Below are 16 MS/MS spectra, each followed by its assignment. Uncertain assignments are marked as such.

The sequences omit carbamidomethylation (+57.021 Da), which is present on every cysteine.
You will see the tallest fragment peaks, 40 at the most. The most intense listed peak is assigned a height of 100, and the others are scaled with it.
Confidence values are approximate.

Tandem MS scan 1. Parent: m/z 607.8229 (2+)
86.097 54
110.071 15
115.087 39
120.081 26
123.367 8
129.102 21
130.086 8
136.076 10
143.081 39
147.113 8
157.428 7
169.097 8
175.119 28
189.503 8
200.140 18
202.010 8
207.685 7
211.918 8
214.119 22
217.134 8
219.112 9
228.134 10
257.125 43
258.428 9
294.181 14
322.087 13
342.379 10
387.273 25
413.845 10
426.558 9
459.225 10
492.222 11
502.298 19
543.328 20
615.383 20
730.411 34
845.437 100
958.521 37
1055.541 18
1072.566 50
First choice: (+42.01)-VNLDDLDIVR selected as M+1, probability 0.70; alternatively (+42.01)-VN(+0.98)LDDLDIVR, probability 0.20
Either deamidation, or the instrument picked a heavier isotope.
Identified fragments (best match):
- immonium L/I, 86.097
- y1, 175.119
- a2, 228.134
- y3, 387.273
- y4, 502.298
- y5, 615.383
- y6, 730.411
- y7, 845.437
- y8, 958.521
- y9-NH3, 1055.541
- y9, 1072.566

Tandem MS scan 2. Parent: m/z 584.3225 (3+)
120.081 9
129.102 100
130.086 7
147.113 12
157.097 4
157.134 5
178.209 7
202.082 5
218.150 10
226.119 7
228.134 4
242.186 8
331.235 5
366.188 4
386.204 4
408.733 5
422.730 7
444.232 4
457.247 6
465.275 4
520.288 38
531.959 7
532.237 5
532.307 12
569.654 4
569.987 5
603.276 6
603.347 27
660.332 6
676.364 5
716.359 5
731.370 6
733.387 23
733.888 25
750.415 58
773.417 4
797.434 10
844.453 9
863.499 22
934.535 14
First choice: no reliable match

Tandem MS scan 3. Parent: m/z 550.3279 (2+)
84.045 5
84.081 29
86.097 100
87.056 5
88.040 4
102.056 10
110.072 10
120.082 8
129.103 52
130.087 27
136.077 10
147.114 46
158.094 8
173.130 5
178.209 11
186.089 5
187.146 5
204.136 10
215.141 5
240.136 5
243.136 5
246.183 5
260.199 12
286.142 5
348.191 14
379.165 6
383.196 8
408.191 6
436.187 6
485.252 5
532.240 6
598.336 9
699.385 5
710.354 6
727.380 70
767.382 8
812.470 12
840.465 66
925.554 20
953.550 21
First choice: (+42.01)-WKIQEIIK, probability 0.98
Molecular formula: C53H86N12O13 | Monoisotopic mass: 1098.6437 Da | Precursor mass error: -2.3 ppm | Matched intensity: 77% | Cleavages seen: 4 of 7
Identified fragments:
- immonium E-H2O, 84.045
- immonium K-NH3, 84.081
- immonium L/I, 86.097
- immonium E, 102.056
- y1-H2O, 129.103
- y1-NH3, 130.087
- y1, 147.114
- internal EI-CO, 215.141
- internal EI, 243.136
- y2, 260.199
- b4, 598.336
- a5, 699.385
- b5-NH3, 710.354
- b5, 727.380
- a6, 812.470
- b6, 840.465
- a7, 925.554
- b7, 953.550

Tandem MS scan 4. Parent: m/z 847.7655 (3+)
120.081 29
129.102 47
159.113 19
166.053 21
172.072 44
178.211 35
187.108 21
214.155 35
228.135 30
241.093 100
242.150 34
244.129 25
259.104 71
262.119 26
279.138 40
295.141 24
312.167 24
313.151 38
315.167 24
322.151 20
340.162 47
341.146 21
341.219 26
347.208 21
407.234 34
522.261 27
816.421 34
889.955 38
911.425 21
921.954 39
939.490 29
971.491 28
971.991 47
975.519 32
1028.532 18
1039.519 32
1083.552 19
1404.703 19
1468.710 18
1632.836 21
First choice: GNSVQIVFGGLSDNIKM(+15.99)EIDKLM(+15.99) selected as M+1, probability 0.99
Molecular formula: C109H182N28O37S2 | Monoisotopic mass: 2539.2662 Da | Matched intensity: 78% | Cleavages seen: 11 of 22
Identified fragments:
- immonium F, 120.081
- internal SV-CO, 159.113
- y1, 166.053
- b2, 172.072
- internal SV, 187.108
- internal QI-CO, 214.155
- internal VQ, 228.135
- b3-H2O, 241.093
- internal QI, 242.150
- internal DK, 244.129
- b3, 259.104
- internal FGG, 262.119
- y2, 279.138
- internal SVQ, 315.167
- b4-H2O, 340.162
- b4-NH3, 341.146
- internal VQI, 341.219
- y3, 407.234
- y4, 522.261
- y16-CH4SO^2, 889.955
- y7, 911.425
- y16^2, 921.954
- y17-CH4SO^2, 939.490
- y17^2, 971.491
- y17^2 isotope, 971.991
- y8-CH4SO, 975.519
- y8, 1039.519
- y19-NH3^2, 1083.552
- y12-CH4SO, 1404.703
- y12, 1468.710

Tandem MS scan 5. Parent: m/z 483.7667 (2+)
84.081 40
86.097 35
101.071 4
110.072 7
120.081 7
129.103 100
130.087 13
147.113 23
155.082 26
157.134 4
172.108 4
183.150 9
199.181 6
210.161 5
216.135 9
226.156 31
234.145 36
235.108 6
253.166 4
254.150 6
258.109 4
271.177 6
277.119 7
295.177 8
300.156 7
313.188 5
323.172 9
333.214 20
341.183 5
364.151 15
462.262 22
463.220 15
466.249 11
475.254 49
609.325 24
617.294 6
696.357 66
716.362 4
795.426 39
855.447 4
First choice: no confident match

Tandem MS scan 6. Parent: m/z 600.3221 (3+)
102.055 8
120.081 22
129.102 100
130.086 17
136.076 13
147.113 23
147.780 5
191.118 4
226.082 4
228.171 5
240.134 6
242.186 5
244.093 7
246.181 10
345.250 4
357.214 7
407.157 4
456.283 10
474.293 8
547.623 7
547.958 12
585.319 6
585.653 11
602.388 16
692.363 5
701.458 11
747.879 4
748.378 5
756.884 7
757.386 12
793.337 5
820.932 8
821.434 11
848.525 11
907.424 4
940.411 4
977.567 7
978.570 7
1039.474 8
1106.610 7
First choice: (+42.01)-IKENYEEFVKEVVK selected as M+3, probability 0.98
Molecular formula: C83H130N18O26 | Monoisotopic mass: 1794.9404 Da | Matched intensity: 87% | Cleavages seen: 12 of 13
Identified fragments:
- immonium E, 102.055
- immonium F, 120.081
- y1-H2O, 129.102
- y1-NH3, 130.086
- immonium Y, 136.076
- y1, 147.113
- internal EN-H2O, 226.082
- y2-H2O, 228.171
- internal EN, 244.093
- y2, 246.181
- y3, 345.250
- internal VKE, 357.214
- internal ENY, 407.157
- y4-H2O, 456.283
- y4, 474.293
- y13^3, 547.623
- y13^3 isotope, 547.958
- y5, 602.388
- y11^2, 692.363
- y6, 701.458
- y12-H2O^2, 747.879
- y12-H2O^2 isotope, 748.378
- y12^2, 756.884
- y12^2 isotope, 757.386
- y13^2, 820.932
- y13^2 isotope, 821.434
- y7, 848.525
- y8, 977.567
- y8 isotope, 978.570
- y9, 1106.610

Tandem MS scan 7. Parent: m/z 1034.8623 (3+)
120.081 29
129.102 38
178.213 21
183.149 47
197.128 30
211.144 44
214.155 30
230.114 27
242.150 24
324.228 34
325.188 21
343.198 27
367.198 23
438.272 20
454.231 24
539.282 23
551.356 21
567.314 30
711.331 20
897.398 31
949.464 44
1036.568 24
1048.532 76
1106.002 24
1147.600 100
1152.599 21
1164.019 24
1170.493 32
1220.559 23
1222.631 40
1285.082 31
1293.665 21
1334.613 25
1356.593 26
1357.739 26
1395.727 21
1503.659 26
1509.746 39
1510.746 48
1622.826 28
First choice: unidentified

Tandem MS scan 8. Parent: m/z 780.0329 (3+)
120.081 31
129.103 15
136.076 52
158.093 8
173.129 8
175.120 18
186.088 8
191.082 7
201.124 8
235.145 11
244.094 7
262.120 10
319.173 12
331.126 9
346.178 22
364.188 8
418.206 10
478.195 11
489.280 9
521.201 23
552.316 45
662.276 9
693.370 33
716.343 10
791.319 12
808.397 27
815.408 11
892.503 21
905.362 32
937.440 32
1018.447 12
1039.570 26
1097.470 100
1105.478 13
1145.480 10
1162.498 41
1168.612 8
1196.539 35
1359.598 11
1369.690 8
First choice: NAVNM(+15.99)GIVFNVGSLNEEDNER selected as M+1, probability 0.98
Molecular formula: C96H153N29O37S | Monoisotopic mass: 2336.0703 Da | Matched intensity: 30% | Cleavages seen: 11 of 20
Identified fragments:
- immonium F, 120.081
- a2, 158.093
- y1, 175.120
- b2, 186.088
- y3, 418.206
- y5, 662.276
- b7, 716.343
- y6, 791.319
- b8, 815.408
- y7, 905.362
- y8, 1018.447
- y9, 1105.478
- y10-NH3, 1145.480
- y10, 1162.498
- b12-CH4SO, 1168.612

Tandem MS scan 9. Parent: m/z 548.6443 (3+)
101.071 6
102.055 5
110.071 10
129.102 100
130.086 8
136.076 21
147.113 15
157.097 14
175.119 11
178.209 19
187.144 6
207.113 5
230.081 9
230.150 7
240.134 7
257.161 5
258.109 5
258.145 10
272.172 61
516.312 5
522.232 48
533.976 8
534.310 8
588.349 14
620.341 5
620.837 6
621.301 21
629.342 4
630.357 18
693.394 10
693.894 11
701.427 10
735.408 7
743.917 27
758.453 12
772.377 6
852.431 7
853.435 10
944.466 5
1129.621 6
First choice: (+42.01)-ITKQEEIKNIQQK selected as M+2, probability 0.99
Molecular formula: C71H124N20O24 | Monoisotopic mass: 1640.9097 Da | Matched intensity: 46% | Cleavages seen: 9 of 12
Identified fragments:
- immonium Q, 101.071
- immonium E, 102.055
- y1-H2O, 129.102
- y1-NH3, 130.086
- y1, 147.113
- y2-H2O, 257.161
- y2-NH3, 258.145
- y4, 516.312
- b10^2, 620.341
- y10-NH3^2, 620.837
- y10^2, 629.342
- y5, 630.357
- y11^2, 693.394
- y11^2 isotope, 693.894
- y12-NH3^2, 735.408
- y12^2, 743.917
- y6, 758.453
- y9, 1129.621

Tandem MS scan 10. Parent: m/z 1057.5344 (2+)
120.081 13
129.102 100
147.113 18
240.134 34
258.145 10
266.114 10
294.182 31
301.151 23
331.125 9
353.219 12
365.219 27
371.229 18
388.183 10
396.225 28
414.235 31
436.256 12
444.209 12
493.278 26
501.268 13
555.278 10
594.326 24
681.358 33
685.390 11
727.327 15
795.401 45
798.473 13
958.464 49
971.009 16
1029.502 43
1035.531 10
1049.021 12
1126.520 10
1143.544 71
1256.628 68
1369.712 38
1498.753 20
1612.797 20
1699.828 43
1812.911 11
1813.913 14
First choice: (+42.01)-EKLSNELLNAYNSTGAAFK selected as M+2, probability 0.99
Molecular formula: C93H146N24O32 | Monoisotopic mass: 2111.0535 Da | Matched intensity: 77% | Cleavages seen: 18 of 18
Identified fragments:
- immonium F, 120.081
- y1-H2O, 129.102
- y1, 147.113
- y2, 294.182
- internal TGAA, 301.151
- internal SNE, 331.125
- y3, 365.219
- y4, 436.256
- internal LSNE, 444.209
- y5, 493.278
- y6, 594.326
- y7, 681.358
- y8, 795.401
- y9, 958.464
- y18^2, 971.009
- y10, 1029.502
- y11-NH3, 1126.520
- y11, 1143.544
- y12, 1256.628
- y13, 1369.712
- y14, 1498.753
- y15, 1612.797
- y16, 1699.828
- y17, 1812.911
- y17 isotope, 1813.913

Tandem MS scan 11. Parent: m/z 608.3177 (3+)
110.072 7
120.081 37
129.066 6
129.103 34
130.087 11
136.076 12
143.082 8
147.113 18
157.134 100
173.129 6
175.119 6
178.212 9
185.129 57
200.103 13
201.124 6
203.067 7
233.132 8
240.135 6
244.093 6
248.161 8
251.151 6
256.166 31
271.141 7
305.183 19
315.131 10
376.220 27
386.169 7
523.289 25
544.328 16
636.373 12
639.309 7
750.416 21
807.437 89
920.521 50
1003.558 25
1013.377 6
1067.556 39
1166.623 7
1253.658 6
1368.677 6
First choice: AIAAGADSVM(+15.99)IGNLFAGTK, probability 0.99
Molecular formula: C79H131N21O26S | Monoisotopic mass: 1821.9295 Da | Precursor mass error: +1.0 ppm | Matched intensity: 88% | Cleavages seen: 15 of 18
Identified fragments:
- immonium F, 120.081
- internal AG, 129.066
- y1-H2O, 129.103
- y1-NH3, 130.087
- internal AA, 143.082
- y1, 147.113
- a2, 157.134
- b2, 185.129
- internal AAG, 200.103
- internal DS, 203.067
- internal GAD, 244.093
- y2, 248.161
- b3, 256.166
- internal AAGA, 271.141
- y3, 305.183
- internal AGAD, 315.131
- y4, 376.220
- y5, 523.289
- y6, 636.373
- b8-H2O, 639.309
- y7, 750.416
- y8, 807.437
- y9, 920.521
- y10-CH4SO, 1003.558
- y10, 1067.556
- y11, 1166.623
- y12, 1253.658
- y13, 1368.677

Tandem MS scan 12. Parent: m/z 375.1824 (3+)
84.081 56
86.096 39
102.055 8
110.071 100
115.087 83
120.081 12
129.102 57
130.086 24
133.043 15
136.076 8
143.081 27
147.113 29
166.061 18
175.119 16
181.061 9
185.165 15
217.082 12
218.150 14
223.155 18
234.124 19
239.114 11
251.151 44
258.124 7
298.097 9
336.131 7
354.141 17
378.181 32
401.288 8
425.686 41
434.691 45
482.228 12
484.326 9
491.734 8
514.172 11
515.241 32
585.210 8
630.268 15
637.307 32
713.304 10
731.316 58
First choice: (+42.01)-VLHTDHCAK selected as M+1, probability 0.90
Molecular formula: C47H75N15O15S | Monoisotopic mass: 1121.5288 Da | Matched intensity: 72% | Cleavages seen: 7 of 8
Identified fragments:
- immonium K-NH3, 84.081
- immonium L/I, 86.096
- immonium H, 110.071
- y1-H2O, 129.102
- y1-NH3, 130.086
- immonium C(cam), 133.043
- y1, 147.113
- internal TD, 217.082
- y2, 218.150
- internal LH-CO, 223.155
- internal HT, 239.114
- internal LH, 251.151
- y4^2, 258.124
- internal HC, 298.097
- internal HTD-H2O, 336.131
- internal HTD, 354.141
- y3, 378.181
- y7-H2O^2, 425.686
- y7^2, 434.691
- y8-H2O^2, 482.228
- internal TDHC, 514.172
- y4, 515.241
- y5, 630.268
- y6-H2O, 713.304
- y6, 731.316

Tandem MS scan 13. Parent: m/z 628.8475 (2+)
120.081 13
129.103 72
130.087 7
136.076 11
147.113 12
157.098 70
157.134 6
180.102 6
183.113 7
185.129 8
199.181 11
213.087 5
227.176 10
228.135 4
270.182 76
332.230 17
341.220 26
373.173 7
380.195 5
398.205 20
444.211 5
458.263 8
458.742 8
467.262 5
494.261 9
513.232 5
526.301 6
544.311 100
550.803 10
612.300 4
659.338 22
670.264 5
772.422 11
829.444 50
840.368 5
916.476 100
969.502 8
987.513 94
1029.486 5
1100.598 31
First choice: (+42.01)-ILASGIDPDGKK selected as M+1, probability 0.99
Molecular formula: C55H94N14O19 | Monoisotopic mass: 1254.6820 Da | Matched intensity: 68% | Cleavages seen: 9 of 11
Identified fragments:
- y1-H2O, 129.103
- y1-NH3, 130.087
- y1, 147.113
- internal LA-CO, 157.134
- internal LA, 185.129
- internal DP, 213.087
- y3, 332.230
- internal SGID, 373.173
- internal PDGK, 398.205
- y9^2, 458.742
- y10^2, 494.261
- y5-H2O, 526.301
- y5, 544.311
- y11^2, 550.803
- y6, 659.338
- y7, 772.422
- y8, 829.444
- y9, 916.476
- y10-H2O, 969.502
- y10, 987.513
- y11, 1100.598

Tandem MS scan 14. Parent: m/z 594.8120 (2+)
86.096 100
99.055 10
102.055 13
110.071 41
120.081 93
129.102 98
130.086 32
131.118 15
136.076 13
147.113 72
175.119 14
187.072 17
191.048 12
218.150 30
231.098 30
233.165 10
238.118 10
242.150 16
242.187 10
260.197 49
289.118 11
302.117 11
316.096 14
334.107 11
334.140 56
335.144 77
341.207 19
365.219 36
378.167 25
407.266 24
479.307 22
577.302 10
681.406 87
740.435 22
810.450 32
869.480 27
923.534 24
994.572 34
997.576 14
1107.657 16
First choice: (+42.01)-M(+15.99)KESVFFIK selected as M+2, probability 0.99
Molecular formula: C56H87N11O15S | Monoisotopic mass: 1185.6104 Da | Matched intensity: 44% | Cleavages seen: 6 of 8
Identified fragments:
- immonium L/I, 86.096
- immonium E, 102.055
- immonium F, 120.081
- y1-H2O, 129.102
- y1-NH3, 130.086
- y1, 147.113
- y2-H2O, 242.187
- y2, 260.197
- y3, 407.266
- y6, 740.435
- y7, 869.480
- y8, 997.576

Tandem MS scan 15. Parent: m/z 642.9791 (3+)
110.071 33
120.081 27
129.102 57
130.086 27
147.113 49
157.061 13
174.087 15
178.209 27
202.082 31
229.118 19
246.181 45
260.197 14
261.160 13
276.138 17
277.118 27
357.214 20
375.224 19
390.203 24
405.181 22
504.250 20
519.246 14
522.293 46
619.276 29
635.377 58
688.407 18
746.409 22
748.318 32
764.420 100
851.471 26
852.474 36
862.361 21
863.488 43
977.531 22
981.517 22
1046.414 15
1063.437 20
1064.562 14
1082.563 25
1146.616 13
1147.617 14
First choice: M(+15.99)KEVDENSNVELFEVK selected as M+1, probability 0.99
Molecular formula: C82H132N20O31S | Monoisotopic mass: 1924.9088 Da | Matched intensity: 78% | Cleavages seen: 14 of 15
Identified fragments:
- immonium F, 120.081
- y1-H2O, 129.102
- y1-NH3, 130.086
- y1, 147.113
- internal NS-CO, 174.087
- internal NS, 202.082
- internal EV, 229.118
- y2, 246.181
- internal LF, 261.160
- b2, 276.138
- internal FE, 277.118
- y3-H2O, 357.214
- y3, 375.224
- internal ELF, 390.203
- b3, 405.181
- b4, 504.250
- internal ELFE, 519.246
- y4, 522.293
- b5, 619.276
- y5, 635.377
- y6-H2O, 746.409
- b6, 748.318
- y6, 764.420
- b7, 862.361
- y7, 863.488
- y8, 977.531
- b9-NH3, 1046.414
- b9, 1063.437
- y9, 1064.562

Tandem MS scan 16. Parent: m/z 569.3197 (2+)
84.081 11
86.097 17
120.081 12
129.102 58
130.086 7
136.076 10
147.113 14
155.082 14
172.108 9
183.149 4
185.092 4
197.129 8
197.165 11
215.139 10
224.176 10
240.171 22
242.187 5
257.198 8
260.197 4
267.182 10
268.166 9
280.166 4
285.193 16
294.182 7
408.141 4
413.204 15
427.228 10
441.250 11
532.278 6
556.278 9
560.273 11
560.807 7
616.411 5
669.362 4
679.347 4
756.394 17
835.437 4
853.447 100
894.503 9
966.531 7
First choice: not identified

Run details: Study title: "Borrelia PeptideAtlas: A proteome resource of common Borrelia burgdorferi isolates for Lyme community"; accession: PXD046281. The material is from Borreliella burgdorferi.